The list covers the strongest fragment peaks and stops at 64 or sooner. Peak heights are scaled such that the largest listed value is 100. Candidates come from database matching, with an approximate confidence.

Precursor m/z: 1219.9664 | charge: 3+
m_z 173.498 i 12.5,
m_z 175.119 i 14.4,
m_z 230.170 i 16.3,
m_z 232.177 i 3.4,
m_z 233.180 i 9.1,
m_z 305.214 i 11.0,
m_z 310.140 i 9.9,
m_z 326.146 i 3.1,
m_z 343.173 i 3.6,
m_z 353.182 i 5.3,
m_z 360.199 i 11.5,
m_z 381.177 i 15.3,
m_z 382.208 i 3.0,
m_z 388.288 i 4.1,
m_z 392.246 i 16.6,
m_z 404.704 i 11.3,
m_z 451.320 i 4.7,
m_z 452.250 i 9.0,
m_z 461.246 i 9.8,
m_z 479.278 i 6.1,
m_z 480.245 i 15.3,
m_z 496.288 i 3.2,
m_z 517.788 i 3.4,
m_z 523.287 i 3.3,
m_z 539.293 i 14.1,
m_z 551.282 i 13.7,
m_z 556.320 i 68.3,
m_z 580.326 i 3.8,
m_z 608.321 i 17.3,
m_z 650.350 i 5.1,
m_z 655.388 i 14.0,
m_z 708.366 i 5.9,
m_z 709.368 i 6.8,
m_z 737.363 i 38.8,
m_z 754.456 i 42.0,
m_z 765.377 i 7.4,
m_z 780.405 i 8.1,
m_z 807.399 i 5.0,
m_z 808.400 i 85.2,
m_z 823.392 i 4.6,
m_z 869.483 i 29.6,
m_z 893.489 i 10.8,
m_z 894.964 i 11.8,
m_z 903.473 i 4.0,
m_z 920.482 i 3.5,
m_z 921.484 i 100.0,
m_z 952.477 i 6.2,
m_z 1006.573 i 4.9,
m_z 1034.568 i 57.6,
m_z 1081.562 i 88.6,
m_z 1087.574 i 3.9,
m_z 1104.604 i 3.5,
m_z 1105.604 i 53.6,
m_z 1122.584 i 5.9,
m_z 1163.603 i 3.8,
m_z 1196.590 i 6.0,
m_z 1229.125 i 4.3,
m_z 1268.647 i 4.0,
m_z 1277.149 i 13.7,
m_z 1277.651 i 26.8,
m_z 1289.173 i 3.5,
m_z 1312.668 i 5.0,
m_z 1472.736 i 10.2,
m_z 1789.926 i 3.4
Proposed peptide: [+304.2071]-SSEEALIAPPDAVAVDC[+57.0215]K[+304.2071]DPDDVVPVGQR - 99%
Chemical formula: C145[13C]14H259N37[15N]4O54S
Calculated mass: 3656.8853 Da
Explained intensity: 85%
Bonds covered: 19 of 28
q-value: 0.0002
Protein: Integral membrane protein 2B (Itm2b, Q5XIE8)
Residues: 22-50
Residues whose order the peaks leave open: P9-D11, A12-V15, C17-K18, P20-D21, P25-V26, G27-Q28
Identified fragments: 175.119 [y1], 360.199 [y3], 556.320 [y5], 655.388 [y6], 754.456 [y7], 869.483 [y8], 1081.562 [y10], 1196.590 [y11], 894.964 [y13(2+)], 952.477 [y14(2+)], 1122.584 [y18(2+)], 1277.149 [y21(2+)], 1312.668 [y22(2+)], 392.246 [b1], 479.278 [b2], 608.321 [b3], 737.363 [b4], 808.400 [b5], 921.484 [b6], 1034.568 [b7], 1105.604 [b8], 1289.173 [b19(2+)], 343.173 [y3-17], 539.293 [y5-17], 1268.647 [y21-17(2+)], 903.473 [b6-18], 580.326 [a3], 709.368 [a4], 780.405 [a5], 893.489 [a6], 1006.573 [a7], 310.140 [int PPD], 381.177 [int APPD], 382.208 [int PVGQ], 480.245 [int PPDAV], 551.282 [int PPDAVA], 708.366 [int DC[+57.0215]K[+304.2071]], 823.392 [int DC[+57.0215]K[+304.2071]D], 305.214 [whole tag], 1277.651 [y21(2+)+i]

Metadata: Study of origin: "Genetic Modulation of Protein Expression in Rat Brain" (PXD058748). The sample was sourced from Rattus norvegicus. Experimental condition: material: whole brain. Protein cleavage by trypsin. Fragment spectra were generated by HCD and measured on Orbitrap Fusion.